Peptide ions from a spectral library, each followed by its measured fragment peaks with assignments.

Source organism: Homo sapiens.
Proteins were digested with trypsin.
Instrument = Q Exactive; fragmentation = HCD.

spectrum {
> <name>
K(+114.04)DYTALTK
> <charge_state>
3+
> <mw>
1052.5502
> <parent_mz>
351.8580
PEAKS
107.0497/68; 110.0719/315; 115.0508/119; 120.0815/91; 129.1028/572 y1-H2O; 130.0868/244 y1-NH3; 136.0762/1000 immonium Y; 141.1027/160; 145.0976/92 internal-TA-CO; 147.1132/411 y1;
157.1338/118 internal-AL-CO; 172.1334/125; 173.0924/95 internal-TA; 173.1289/69; 175.1191/100; 178.0865/62; 185.1292/85 internal-AL; 187.1443/150 internal-LT-CO; 189.1601/98; 215.1391/68 internal-LT;
219.4912/78; 223.1561/88; 230.1505/119 y2-H2O; 244.1295/273; 248.1609/446 y2; 251.1508/66; 260.1973/86; 286.1764/83 internal-TAL; 301.1511/288; 326.8472/72;
334.1285/166; 334.1648/143; 358.1728/155 b2; 361.2451/238 y3; 432.2825/261 y4; 451.2665/94; 490.2613/79; 521.2371/98 b3; 533.3304/161 y5; 564.3527/96
}
Estimated probability: 0.99